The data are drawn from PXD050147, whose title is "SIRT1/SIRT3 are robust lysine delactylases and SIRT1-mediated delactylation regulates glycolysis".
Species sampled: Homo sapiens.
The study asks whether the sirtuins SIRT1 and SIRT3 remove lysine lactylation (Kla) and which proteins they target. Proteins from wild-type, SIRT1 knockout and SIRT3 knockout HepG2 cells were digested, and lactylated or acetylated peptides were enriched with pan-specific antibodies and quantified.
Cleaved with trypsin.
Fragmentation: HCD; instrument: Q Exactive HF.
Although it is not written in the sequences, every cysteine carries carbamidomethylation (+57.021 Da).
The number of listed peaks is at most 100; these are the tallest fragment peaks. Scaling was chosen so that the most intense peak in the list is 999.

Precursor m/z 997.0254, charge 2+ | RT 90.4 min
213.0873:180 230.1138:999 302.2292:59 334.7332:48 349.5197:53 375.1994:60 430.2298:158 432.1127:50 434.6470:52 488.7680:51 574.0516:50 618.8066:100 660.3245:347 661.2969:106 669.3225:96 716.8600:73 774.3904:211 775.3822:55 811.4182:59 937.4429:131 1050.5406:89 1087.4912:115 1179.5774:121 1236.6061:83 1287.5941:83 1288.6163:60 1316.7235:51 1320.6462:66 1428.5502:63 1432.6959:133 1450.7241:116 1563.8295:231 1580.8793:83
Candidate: ALSDHHIYLEGTLLK[Lactyl]PN, 90%
Modifications: lactylation on K15
Molecular formula: C90H141N23O28
Monoisotopic mass: 1992.0316 Da
Share of listed intensity explained: 75%
Backbone bonds with an ion: 10 of 16
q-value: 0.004
Source protein: Fructose-bisphosphate aldolase A (ALDOA, P04075)
Location: 216-232
Neutral mass: 1992.036 Da
Peptide ends: one end was not made by the enzyme
Assignments: 213.0873 is y2-17, 230.1138 is y2, 430.2298 is y3, 618.8066 is b11^2, 660.3245 is b12-18^2, 661.2969 is b6, 669.3225 is b12^2, 716.8600 is b13-18^2, 774.3904 is b7, 937.4429 is b8, 1050.5406 is b9, 1179.5774 is b10, 1236.6061 is b11, 1432.6959 is b13-18, 1450.7241 is b13, 1563.8295 is b14